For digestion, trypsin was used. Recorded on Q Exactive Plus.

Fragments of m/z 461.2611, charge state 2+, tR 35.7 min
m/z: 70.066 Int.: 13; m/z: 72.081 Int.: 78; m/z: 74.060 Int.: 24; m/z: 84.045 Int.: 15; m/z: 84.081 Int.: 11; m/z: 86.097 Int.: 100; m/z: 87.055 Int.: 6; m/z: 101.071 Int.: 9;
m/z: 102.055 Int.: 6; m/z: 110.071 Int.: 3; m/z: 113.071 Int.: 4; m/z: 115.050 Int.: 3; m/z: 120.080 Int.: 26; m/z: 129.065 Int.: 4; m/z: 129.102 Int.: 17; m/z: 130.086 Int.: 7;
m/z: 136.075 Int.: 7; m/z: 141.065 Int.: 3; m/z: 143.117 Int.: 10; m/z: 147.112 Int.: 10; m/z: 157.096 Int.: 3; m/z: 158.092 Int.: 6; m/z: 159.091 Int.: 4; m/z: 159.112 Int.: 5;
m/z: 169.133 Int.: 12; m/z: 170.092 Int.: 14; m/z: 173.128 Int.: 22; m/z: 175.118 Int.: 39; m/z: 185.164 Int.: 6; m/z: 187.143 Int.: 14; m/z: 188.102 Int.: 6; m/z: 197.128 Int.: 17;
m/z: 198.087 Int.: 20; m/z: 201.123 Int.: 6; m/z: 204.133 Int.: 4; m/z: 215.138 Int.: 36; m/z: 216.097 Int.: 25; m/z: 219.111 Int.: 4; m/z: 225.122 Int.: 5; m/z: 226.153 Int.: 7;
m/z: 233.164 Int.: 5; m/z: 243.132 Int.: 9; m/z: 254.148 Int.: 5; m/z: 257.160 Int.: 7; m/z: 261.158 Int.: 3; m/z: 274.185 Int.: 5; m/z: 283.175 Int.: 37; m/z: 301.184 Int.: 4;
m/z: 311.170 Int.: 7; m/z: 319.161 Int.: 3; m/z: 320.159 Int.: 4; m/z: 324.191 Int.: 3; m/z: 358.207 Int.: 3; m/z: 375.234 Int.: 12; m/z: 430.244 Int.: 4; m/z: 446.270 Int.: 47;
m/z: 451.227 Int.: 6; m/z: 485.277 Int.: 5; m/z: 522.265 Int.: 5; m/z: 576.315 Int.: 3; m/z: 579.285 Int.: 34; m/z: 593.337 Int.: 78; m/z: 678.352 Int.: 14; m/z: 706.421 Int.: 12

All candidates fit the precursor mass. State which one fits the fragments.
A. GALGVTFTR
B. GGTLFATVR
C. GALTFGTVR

It's B: GGTLFATVR. A count of matched b and y ions gives 2 for A, 8 for B and 4 for C.

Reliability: confident
Matched peaks:
72.081 imm V
74.060 imm T
86.097 imm L/I
87.055 a2
115.050 b2
120.080 imm F
158.092 y1-NH3
173.128 int(TV-CO)
175.118 y1
187.143 int(TL-CO)
188.102 a3
197.128 int(TL-H2O)
198.087 b3-H2O
201.123 int(TV)
215.138 int(TL)
216.097 b3
219.111 int(FA)
233.164 int(LF-CO)
257.160 y2-NH3
261.158 int(LF)
274.185 y2
311.170 b4-H2O
320.159 int(FAT)
358.207 y3-NH3
375.234 y3
446.270 y4
576.315 y5-NH3
593.337 y5
706.421 y6